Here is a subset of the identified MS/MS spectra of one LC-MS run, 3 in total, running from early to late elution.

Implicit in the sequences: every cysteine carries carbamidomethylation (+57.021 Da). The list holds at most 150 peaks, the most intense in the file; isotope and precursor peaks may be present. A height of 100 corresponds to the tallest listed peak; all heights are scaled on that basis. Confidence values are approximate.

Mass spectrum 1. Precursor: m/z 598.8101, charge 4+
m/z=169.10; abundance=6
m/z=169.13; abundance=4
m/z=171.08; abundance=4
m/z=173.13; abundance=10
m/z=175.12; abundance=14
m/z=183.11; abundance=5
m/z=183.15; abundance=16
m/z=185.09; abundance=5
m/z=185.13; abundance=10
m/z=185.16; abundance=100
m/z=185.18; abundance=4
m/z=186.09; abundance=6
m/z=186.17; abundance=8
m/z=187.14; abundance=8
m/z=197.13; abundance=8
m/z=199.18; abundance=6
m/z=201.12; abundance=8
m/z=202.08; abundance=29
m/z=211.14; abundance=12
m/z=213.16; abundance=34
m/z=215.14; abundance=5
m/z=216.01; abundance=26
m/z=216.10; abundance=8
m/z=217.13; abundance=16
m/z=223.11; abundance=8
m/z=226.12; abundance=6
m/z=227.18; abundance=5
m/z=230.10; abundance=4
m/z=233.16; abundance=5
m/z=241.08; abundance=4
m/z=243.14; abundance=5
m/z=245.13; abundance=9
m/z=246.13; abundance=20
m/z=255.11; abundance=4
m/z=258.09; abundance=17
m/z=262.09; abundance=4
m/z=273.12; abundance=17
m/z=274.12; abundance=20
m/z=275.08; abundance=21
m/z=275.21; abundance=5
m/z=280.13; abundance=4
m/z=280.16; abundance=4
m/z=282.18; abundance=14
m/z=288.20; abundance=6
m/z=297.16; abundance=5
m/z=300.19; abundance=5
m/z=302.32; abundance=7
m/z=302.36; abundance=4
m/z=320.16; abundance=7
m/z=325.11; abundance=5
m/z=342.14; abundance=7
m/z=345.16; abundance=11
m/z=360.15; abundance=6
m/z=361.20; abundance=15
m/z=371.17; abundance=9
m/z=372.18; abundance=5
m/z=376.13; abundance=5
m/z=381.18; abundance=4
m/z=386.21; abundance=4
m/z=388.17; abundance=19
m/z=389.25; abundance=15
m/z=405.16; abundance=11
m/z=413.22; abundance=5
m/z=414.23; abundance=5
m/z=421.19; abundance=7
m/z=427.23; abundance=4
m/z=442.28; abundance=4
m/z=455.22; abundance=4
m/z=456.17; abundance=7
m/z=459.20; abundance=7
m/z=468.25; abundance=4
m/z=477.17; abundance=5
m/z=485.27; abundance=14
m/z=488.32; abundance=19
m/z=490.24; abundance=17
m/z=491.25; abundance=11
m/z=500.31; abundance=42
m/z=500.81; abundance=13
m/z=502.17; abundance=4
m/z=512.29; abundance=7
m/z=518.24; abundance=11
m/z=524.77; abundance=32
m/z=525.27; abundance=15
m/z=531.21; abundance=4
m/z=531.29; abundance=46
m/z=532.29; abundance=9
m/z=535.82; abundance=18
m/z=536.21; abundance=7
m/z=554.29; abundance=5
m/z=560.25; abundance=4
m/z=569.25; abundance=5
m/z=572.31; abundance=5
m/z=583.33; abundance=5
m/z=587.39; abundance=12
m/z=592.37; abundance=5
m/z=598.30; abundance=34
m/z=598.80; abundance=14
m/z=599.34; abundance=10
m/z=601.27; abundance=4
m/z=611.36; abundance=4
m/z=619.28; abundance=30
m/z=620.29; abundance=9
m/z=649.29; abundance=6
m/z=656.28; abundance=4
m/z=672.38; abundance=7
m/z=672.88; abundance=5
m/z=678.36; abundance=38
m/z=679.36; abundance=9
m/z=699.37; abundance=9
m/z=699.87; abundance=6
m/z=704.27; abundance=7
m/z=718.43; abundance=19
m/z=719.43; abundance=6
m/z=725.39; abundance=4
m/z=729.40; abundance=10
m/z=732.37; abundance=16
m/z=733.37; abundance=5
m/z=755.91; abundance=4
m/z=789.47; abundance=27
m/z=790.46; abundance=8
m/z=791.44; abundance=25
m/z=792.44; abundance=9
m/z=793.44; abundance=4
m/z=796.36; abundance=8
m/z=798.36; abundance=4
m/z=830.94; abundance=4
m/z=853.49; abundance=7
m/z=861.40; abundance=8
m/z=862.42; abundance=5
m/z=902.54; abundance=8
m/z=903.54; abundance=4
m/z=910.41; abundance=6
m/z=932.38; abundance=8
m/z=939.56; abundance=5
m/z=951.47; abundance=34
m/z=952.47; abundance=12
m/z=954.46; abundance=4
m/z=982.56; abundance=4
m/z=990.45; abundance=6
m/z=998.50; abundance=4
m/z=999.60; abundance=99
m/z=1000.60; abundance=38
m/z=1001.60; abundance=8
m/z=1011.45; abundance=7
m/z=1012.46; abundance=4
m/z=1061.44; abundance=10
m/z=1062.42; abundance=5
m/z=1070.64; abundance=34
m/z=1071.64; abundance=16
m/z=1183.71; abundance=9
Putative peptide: VISNASCTTNCLAPLAMVVNKK at M+1
Est. probability: 0.99
Mods: only the fixed ones | From protein: Glyceraldehyde-3-phosphate dehydrogenase (QR46_3453, A0A132NR14) | Precursor neutral mass: 2391.211 Da (M+1 peak)
Explained peaks: a2 at 185.16, a2 iso1 at 186.17, b2 at 213.16, internal-SNA-H2O at 255.11, internal-SNA at 273.12, y2 at 275.21, b3-H2O at 282.18, b3 at 300.19, internal-CLA at 345.16, internal-SNAS at 360.15, internal-TNC at 376.13, internal-ISNA at 386.21, internal-NCL at 388.17, y3 at 389.25, internal-PLAM at 413.22, b4 at 414.23, internal-NCLA at 459.20, b5-NH3 at 468.25, internal-CTTN at 477.17, b5 at 485.27, y4 at 488.32, y9++ at 500.31, y9++ iso1 at 500.81, internal-PLAMV at 512.29, y10++ at 535.82, b6-H2O at 554.29, b6 at 572.31, y5 at 587.39, y11++ at 592.37, y12++ at 672.38, y12++ iso1 at 672.88, y6 at 718.43, y6 iso1 at 719.43, y13++ at 729.40, y7 at 789.47, y8 at 902.54, y8 iso1 at 903.54, y9-NH3 at 982.56, y9 at 999.60, y9 iso1 at 1000.60, y9 iso2 at 1001.60, y10 at 1070.64, y10 iso1 at 1071.64, y11 at 1183.71

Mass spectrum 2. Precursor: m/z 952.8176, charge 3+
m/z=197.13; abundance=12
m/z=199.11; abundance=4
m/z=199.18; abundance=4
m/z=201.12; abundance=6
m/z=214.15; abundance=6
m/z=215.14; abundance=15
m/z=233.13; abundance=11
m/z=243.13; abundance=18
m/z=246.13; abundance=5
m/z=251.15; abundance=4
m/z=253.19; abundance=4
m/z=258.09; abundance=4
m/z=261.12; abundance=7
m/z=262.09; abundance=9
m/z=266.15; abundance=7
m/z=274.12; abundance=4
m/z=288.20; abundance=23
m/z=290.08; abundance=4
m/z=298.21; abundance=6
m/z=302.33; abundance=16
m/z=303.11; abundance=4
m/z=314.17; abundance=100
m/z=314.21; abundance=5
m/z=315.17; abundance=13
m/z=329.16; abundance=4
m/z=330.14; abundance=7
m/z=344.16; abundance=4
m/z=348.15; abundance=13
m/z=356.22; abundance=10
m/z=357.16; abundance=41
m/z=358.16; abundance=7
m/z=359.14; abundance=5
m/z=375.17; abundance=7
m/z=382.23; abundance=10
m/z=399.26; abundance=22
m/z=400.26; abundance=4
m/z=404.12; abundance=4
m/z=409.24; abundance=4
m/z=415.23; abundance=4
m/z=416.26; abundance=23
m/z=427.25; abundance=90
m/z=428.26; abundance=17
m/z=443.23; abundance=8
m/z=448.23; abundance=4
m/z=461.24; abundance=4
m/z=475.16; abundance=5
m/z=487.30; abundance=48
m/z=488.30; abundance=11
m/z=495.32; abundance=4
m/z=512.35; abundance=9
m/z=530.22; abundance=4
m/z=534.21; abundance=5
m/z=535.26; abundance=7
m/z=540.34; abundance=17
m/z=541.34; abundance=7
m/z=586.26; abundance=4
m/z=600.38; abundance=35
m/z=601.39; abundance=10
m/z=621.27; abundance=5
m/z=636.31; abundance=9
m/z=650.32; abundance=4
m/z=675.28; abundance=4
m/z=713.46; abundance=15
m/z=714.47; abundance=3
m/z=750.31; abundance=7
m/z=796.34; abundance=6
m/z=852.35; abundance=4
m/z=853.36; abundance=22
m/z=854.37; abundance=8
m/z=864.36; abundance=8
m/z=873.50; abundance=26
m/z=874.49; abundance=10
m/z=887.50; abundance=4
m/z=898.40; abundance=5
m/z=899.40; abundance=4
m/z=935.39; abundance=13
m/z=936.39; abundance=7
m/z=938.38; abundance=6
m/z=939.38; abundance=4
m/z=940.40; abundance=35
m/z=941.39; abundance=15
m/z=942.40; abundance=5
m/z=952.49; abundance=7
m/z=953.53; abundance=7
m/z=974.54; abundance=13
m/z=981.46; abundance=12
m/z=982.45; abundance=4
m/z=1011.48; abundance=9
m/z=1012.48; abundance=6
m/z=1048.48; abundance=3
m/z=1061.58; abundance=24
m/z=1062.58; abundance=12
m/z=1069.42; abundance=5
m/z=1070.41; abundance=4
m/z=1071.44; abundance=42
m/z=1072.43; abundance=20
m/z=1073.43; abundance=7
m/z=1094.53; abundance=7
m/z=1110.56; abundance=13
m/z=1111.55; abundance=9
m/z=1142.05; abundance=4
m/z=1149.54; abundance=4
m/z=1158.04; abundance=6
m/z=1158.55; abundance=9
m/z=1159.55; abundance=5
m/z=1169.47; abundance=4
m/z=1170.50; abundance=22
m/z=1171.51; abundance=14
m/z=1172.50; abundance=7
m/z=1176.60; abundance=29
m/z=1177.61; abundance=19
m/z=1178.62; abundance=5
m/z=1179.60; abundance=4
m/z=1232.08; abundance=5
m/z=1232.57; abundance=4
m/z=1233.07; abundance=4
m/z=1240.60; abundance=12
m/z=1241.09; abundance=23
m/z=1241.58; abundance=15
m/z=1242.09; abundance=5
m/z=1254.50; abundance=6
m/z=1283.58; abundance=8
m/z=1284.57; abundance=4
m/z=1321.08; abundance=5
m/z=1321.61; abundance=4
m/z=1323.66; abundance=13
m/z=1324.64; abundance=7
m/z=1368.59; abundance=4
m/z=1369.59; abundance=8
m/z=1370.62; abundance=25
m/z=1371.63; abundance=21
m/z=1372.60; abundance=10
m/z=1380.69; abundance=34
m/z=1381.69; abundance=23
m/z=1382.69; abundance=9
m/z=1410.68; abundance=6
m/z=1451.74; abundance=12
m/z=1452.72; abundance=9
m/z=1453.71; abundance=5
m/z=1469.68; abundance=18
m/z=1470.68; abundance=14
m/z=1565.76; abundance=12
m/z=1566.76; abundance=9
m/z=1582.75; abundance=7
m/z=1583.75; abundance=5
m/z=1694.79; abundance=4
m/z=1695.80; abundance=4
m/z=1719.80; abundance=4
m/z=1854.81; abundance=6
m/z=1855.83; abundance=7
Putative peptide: ALEIIPYSLCENAGFDSTCILAQLR at M+2
Est. probability: 0.90
Mods: only the fixed ones | Precursor neutral mass: 2855.431 Da (M+2 peak)
Explained peaks: internal-SL at 201.12, internal-LE-CO at 215.14, internal-PY-CO at 233.13, internal-LE at 243.13, internal-LC-CO at 246.13, internal-PY at 261.12, internal-TC at 262.09, internal-LC at 274.12, y2 at 288.20, internal-CE at 290.08, internal-ILA at 298.21, b3 at 314.17, b3 iso1 at 315.17, internal-PYS-H2O at 330.14, internal-PYS at 348.15, internal-LEI at 356.22, internal-TCI-H2O at 357.16, internal-TCI-H2O iso1 at 358.16, internal-TCI at 375.17, a4 at 399.26, a4 iso1 at 400.26, internal-CEN at 404.12, b4-H2O at 409.24, y3 at 416.26, b4 at 427.25, b4 iso1 at 428.26, internal-IPYS at 461.24, internal-CENA at 475.16, y4 at 487.30, b5 at 540.34, b5 iso1 at 541.34, y5 at 600.38, y5 iso1 at 601.39, internal-PYSLC at 621.27, y6 at 713.46, y6 iso1 at 714.47, internal-PYSLCE at 750.31, y7 at 873.50, b8 at 887.50, y8 at 974.54, y9 at 1061.58, y9 iso1 at 1062.58, y20-NH3++ at 1149.54, y20++ at 1158.04, y20++ iso1 at 1158.55, y10 at 1176.60, y10 iso1 at 1177.61, y10 iso2 at 1178.62, y11 at 1323.66, y12 at 1380.69, y12 iso1 at 1381.69, y12 iso2 at 1382.69, y13 at 1451.74, y14 at 1565.76, y14 iso1 at 1566.76, y15 at 1694.79, y15 iso1 at 1695.80, y16 at 1854.81, y16 iso1 at 1855.83

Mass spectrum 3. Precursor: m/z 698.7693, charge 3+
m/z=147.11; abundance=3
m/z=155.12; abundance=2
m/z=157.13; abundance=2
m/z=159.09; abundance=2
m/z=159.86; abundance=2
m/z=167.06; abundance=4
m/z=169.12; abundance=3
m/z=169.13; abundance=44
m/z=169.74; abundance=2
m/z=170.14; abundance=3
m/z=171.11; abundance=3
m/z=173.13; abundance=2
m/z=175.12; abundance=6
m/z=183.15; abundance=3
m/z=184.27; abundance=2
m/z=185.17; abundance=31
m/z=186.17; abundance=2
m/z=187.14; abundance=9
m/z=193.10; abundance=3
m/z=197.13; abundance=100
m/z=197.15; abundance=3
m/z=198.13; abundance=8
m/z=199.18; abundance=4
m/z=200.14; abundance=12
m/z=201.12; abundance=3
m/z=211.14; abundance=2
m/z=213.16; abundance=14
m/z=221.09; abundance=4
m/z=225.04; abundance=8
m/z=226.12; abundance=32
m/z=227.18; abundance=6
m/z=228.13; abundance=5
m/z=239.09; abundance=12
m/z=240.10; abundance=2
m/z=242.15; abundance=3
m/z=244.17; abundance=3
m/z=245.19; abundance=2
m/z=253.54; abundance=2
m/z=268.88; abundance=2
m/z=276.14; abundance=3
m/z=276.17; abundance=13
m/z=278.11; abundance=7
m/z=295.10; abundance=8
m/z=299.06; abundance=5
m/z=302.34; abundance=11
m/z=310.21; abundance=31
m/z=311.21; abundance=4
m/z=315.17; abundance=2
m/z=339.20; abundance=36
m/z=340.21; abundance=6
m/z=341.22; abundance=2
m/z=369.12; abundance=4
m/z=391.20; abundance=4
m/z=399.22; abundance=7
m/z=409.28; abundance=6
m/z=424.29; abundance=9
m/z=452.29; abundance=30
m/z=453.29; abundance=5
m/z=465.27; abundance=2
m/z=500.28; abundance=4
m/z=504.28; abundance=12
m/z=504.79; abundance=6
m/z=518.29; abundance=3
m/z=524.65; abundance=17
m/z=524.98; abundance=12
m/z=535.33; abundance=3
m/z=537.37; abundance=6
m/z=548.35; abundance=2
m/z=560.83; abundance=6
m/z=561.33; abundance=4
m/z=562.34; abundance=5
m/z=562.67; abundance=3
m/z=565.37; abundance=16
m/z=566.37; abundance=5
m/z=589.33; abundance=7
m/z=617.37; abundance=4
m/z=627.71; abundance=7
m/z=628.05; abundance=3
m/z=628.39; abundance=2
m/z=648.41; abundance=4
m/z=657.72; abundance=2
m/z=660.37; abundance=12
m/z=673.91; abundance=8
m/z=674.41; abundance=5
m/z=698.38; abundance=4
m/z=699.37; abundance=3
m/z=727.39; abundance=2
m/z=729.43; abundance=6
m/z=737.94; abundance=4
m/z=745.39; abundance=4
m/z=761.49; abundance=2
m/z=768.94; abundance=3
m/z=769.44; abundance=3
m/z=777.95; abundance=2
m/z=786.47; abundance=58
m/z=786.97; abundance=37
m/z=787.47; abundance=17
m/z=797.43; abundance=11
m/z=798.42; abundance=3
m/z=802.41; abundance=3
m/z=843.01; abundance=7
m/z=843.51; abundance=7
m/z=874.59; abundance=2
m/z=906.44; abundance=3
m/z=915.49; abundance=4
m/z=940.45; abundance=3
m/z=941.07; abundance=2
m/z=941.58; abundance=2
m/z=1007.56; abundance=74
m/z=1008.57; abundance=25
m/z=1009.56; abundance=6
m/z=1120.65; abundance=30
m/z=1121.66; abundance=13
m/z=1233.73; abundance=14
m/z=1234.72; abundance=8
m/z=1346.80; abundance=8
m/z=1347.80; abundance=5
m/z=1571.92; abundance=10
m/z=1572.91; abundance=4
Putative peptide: VLPVIPQLILPLHAALETR at M+1
Est. probability: 0.99
Mods: none | From protein: Parkin co-regulated/ E04F6.2 like protein (QR46_1680, A0A132NW45) | Precursor neutral mass: 2093.286 Da (M+1 peak)
Explained peaks: internal-PV-CO at 169.13, internal-PV-CO iso1 at 170.14, y1 at 175.12, internal-LP-CO at 183.15, a2 at 185.17, a2 iso1 at 186.17, internal-PV at 197.13, internal-PV iso1 at 198.13, internal-LI-CO at 199.18, internal-LP at 211.14, b2 at 213.16, internal-PQ at 226.12, internal-LI at 227.18, internal-QL at 242.15, y2 at 276.17, b3 at 310.21, b3 iso1 at 311.21, internal-IPQ at 339.20, internal-IPQ iso1 at 340.21, y7++ at 399.22, b4 at 409.28, internal-IPQL at 452.29, internal-IPQL iso1 at 453.29, y4-H2O at 500.28, y9++ at 504.28, y9++ iso1 at 504.79, y4 at 518.29, y10++ at 560.83, y10++ iso1 at 561.33, internal-PQLIL at 565.37, internal-PQLIL iso1 at 566.37, y5 at 589.33, y11++ at 617.37, y17+++ at 627.71, y17+++ iso1 at 628.05, y17+++ iso2 at 628.39, internal-PVIPQL at 648.41, y6 at 660.37, y12++ at 673.91, y12++ iso1 at 674.41, y13-NH3++ at 729.43, y13++ at 737.94, y14-NH3++ at 777.95, y14++ at 786.47, y14++ iso1 at 786.97, y14++ iso2 at 787.47, y7 at 797.43, y15++ at 843.01, y15++ iso1 at 843.51, y17++ at 941.07, y17++ iso1 at 941.58, y9 at 1007.56, y9 iso1 at 1008.57, y10 at 1120.65, y11 at 1233.73, y11 iso1 at 1234.72, y12 at 1346.80, y12 iso1 at 1347.80, y14 at 1571.92

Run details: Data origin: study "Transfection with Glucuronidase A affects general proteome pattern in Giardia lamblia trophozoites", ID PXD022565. The sample is from Giardia duodenalis assemblage B. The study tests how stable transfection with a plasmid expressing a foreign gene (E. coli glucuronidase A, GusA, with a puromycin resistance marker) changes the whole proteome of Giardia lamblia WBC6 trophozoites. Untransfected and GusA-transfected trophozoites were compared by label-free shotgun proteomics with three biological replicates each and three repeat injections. Sample conditions: strain: WBC6; material: trophozoites; genotype: wild type (untransfected); medium: modified TYI-S-33. The proteins were cleaved with trypsin. Data were collected with HCD fragmentation on Q Exactive HF.